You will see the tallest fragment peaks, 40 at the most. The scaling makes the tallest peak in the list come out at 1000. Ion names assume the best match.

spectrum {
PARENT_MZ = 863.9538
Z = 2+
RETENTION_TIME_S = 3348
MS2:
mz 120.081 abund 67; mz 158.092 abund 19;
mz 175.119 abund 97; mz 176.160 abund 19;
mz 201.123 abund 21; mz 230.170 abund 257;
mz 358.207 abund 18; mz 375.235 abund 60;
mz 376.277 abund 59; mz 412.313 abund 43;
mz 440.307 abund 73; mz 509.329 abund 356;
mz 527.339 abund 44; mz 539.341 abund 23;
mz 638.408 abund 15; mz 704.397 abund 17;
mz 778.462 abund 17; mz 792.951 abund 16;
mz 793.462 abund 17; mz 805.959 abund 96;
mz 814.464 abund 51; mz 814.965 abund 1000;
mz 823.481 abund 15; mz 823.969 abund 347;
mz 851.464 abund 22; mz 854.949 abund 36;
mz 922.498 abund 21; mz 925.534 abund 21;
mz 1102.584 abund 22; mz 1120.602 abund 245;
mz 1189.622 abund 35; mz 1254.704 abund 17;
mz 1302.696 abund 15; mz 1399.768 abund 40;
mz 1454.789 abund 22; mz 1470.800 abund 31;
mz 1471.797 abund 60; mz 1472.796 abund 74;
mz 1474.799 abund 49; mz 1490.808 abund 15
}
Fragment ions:
imm F	120.081
y1-NH3	158.092
y1	175.119
internal SL	201.123
intact tag	230.170
y3-NH3	358.207
y3	375.235
a2	412.313
b2	440.307
b3-H3PO4	509.329
y6	704.397
b6-H3PO4	778.462
parent-H3PO4++	814.965
y7	851.464
parent-H2O++	854.949
y8	922.498
b7-H3PO4	925.534
y10-H2O	1102.584
y10	1120.602
y11-H3PO4	1189.622
b10-H3PO4	1254.704
y12-H3PO4	1302.696
Candidate: [TMT6plex]-PLS[Phospho]PTAFSLESLR (99%)
Modifications: a TMT 6/10/11-plex tag on the N-terminus and phosphorylation on S3 | Elemental formula: C72[13C]4H125N17[15N]O25P | Precursor mass error: +1.4 ppm | Explained intensity: 71% | Backbone bonds with an ion: 7 of 12 | Taxon: Mus musculus

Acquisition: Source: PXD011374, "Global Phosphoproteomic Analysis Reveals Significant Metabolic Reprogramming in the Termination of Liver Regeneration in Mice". Sample source (organism): Mus musculus. Proteins were proteolysed with trypsin. Acquired on Q Exactive Plus with HCD.